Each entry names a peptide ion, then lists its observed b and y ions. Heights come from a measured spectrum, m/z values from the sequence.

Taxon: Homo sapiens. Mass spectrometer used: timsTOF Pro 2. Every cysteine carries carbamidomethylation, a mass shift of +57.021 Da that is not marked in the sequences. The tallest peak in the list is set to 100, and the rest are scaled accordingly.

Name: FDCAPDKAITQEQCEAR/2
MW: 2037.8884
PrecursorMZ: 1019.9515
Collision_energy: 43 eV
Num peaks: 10
494.170 56 b4
535.229 17 y4
663.288 31 y5
792.331 27 y6
920.389 100 y7
1018.466 12 b9
1021.437 14 y8
1134.521 15 y9
1205.558 12 y10
1545.733 24 y13

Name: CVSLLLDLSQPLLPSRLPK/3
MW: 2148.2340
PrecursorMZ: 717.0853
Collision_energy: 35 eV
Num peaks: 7
460.222 52 b4
573.307 54 b5
697.436 100 y6
810.520 21 y7
902.059 43 y16++
1020.656 77 y9
1463.858 18 y13

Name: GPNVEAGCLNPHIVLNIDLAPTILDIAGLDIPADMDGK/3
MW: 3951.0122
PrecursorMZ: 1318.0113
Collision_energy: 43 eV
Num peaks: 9
269.124 73 b3
636.266 13 y6
733.319 29 y7
846.403 63 y8
961.430 73 y9
1049.541 100 b20++
1131.535 13 y11
1411.250 29 b27++
1543.767 32 y15

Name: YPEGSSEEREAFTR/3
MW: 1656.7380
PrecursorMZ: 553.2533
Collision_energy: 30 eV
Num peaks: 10
390.212 33 y6++
423.235 19 y3
454.733 4 y7++
494.272 29 y4
562.770 36 y9++
606.286 36 y10++
623.315 18 y5
634.797 100 y11++
699.318 42 y12++
747.845 63 y13++